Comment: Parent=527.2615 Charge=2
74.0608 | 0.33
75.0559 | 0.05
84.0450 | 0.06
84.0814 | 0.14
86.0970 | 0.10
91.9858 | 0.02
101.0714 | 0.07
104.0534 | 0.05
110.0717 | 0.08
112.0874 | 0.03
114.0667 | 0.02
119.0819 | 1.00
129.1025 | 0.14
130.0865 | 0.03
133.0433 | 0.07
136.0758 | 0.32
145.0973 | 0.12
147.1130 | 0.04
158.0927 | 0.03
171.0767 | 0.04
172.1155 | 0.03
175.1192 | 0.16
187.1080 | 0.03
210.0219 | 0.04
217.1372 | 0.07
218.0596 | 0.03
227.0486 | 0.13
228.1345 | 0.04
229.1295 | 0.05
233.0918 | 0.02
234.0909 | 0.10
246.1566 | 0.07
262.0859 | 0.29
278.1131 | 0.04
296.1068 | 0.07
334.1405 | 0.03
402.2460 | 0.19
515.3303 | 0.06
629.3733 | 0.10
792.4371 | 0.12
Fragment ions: y1 +R at 175.12, y2 +A at 246.16, y4 +GV at 402.25, y5 +I at 515.33, y6 +N at 629.37, y7 +Y at 792.44, b2 +TC(cam) at 262.09, y1-NH3 at 158.09, y2-NH3 at 229.13, a1 at 74.06, a2 at 234.09, int. NI at 228.13, int. YN at 278.11, L/I immonium at 86.10, R-NH3 immonium at 112.09, C(cam) immonium at 133.04, Y immonium at 136.08
Proposed peptide: TC(cam)YNIGVAR (0.99)
PTMs: carbamidomethylation on C2
Chemical formula: C44H72N14O14S
Error: +1.1 ppm
Bond coverage: 6 of 8
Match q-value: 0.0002
Observed mass: 1052.508 Da

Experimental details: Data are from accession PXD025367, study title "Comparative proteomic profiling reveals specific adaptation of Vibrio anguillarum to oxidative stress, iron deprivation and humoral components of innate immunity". Sample conditions: organism: Vibrio anguillarum. Peptides were produced with trypsin as the protease. The instrument was Q Exactive, and the fragmentation method was HCD.